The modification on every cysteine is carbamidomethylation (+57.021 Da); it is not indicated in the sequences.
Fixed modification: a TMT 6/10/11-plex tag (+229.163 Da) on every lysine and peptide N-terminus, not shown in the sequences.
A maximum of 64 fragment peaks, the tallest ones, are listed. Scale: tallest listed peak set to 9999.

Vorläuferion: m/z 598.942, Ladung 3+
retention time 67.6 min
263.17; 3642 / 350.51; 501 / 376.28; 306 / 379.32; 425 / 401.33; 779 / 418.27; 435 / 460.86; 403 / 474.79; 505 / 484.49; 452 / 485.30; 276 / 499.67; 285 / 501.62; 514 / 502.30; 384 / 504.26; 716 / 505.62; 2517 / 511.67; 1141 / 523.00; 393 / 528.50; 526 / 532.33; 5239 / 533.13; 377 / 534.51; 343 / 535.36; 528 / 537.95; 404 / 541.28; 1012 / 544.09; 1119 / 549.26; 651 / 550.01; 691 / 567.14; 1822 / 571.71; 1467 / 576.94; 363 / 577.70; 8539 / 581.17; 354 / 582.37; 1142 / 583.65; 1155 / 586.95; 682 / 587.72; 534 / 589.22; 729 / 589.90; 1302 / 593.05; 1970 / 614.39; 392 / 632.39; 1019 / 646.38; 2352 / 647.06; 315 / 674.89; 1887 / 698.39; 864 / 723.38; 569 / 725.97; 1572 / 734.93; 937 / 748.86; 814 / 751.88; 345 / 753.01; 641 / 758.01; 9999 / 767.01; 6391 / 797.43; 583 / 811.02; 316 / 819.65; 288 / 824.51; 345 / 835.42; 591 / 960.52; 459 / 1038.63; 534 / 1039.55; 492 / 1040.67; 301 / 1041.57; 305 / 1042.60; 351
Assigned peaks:
| m/z | ion |
|---|---|
| 263.17 | y2 |
| 504.26 | y5 |
| 698.39 | y7 |
| 835.42 | y8 |
| 528.50 | y10 2+ |
| 797.43 | b5 |
| 960.52 | b6 |
| 549.26 | b7 2+ |
| 577.70 | b8 2+ |
| 646.38 | b9 2+ |
| 674.89 | b10 2+ |
| 767.01 | b12 2+ |
| 511.67 | b12 3+ |
| 544.09 | b13 3+ |
| 758.01 | b12-H2O 2+ |
Plausible peptides: {"ESM(ox)FGYHGHGPSPF": 0.99}
PTMs: oxidation on M3; Explained intensity: 51%; Source protein: DNA polymerase delta catalytic subunit (POLD1, P28340); Position in protein: 196-209; Termini: one end was not made by the enzyme; Stretches of unproven order: E1-F4, P11-S12

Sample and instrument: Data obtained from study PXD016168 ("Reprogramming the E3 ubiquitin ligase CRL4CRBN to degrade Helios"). Sample organism: Homo sapiens. Conditions of this sample: run type: fraction series; strain: Jurkat; material: cells; health: T-cell acute lymphoblastic leukemia cell line; time: 4 hours; tmt channels: vehicle (DMSO) x3, ALV1 1 µM, ALV2 1 µM; fraction: 24. The digesting enzyme was trypsin. Instrument and fragmentation method: Orbitrap Fusion Lumos, CID. Fragment tolerance: 0.5 m/z.